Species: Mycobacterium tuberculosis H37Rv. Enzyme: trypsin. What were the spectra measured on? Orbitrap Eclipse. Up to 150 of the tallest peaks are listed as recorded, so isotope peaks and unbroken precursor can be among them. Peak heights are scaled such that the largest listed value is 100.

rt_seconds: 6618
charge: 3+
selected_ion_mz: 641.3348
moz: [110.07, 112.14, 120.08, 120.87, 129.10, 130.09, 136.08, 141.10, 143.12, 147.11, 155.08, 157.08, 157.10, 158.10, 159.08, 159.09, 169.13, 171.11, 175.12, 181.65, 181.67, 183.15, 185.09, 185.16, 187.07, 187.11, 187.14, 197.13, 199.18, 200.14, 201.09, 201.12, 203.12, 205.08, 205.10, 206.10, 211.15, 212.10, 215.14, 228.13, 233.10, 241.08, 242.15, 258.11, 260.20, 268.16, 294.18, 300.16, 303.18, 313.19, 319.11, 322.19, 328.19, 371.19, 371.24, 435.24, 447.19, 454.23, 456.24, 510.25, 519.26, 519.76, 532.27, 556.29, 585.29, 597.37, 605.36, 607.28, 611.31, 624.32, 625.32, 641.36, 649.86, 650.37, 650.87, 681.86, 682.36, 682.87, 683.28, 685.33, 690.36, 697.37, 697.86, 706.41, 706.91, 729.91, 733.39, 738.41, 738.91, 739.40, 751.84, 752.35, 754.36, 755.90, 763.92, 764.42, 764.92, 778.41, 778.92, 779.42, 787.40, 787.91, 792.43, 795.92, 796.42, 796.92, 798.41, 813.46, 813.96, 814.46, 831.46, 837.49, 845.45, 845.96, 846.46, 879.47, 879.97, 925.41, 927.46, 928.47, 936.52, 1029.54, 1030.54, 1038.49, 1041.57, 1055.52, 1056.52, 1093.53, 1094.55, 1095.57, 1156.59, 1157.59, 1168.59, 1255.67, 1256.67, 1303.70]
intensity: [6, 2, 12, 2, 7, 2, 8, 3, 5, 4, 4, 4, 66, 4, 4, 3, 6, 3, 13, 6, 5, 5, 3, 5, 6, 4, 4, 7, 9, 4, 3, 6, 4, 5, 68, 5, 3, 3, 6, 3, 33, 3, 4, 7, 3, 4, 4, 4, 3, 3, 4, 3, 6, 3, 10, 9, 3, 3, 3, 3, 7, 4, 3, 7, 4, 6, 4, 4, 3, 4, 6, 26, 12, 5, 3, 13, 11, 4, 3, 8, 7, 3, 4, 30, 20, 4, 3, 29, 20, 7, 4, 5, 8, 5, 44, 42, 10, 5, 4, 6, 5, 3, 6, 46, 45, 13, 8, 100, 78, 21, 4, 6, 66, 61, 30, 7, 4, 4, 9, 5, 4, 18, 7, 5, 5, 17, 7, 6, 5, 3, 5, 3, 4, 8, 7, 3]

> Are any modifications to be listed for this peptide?
Yes, the peptide is modified: oxidation on M14.

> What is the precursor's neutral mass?
Evaluating 3 × (m/z − 1.00728) gives 1920.983 Da.

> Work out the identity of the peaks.
175.12 y_1 +R, 435.24 y_3 +M(ox)L, 607.28 y_5 +GD, 754.36 y_6 +F, 1093.53 y_9 +PIE, 625.32 y_10++ +R, 681.86 y_11++ +I, 738.41 y_12++ +L, 795.92 y_13++ +D, 845.45 y_14++ +V, 233.10 b_2 +TM, 447.19 b_4 +VD, 371.24 y_3-CH4SO, 690.36 y_6-CH4SO, 1029.54 y_9-CH4SO, 649.86 y_11-CH4SO++, 706.41 y_12-CH4SO++, 763.92 y_13-CH4SO++, 787.40 y_13-NH3++, 813.46 y_14-CH4SO++, 205.10 a_2, 328.19 int. VDL, 120.08 immonium F, 206.10 a_2 isotope, 650.37 y_11-CH4SO++ isotope, 650.87 y_11-CH4SO++ 2nd isotope, 682.36 y_11++ isotope, 682.87 y_11++ 2nd isotope, 706.91 y_12-CH4SO++ isotope, 738.91 y_12++ isotope, 739.40 y_12++ 2nd isotope, 764.42 y_13-CH4SO++ isotope, 764.92 y_13-CH4SO++ 2nd isotope, 787.91 y_13-NH3++ isotope, 796.42 y_13++ isotope, 796.92 y_13++ 2nd isotope, 813.96 y_14-CH4SO++ isotope, 814.46 y_14-CH4SO++ 2nd isotope, 845.96 y_14++ isotope, 846.46 y_14++ 2nd isotope, 1030.54 y_9-CH4SO isotope

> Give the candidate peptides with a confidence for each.
TMVDLIRPIEFGDM(ox)LR
Conf.: confident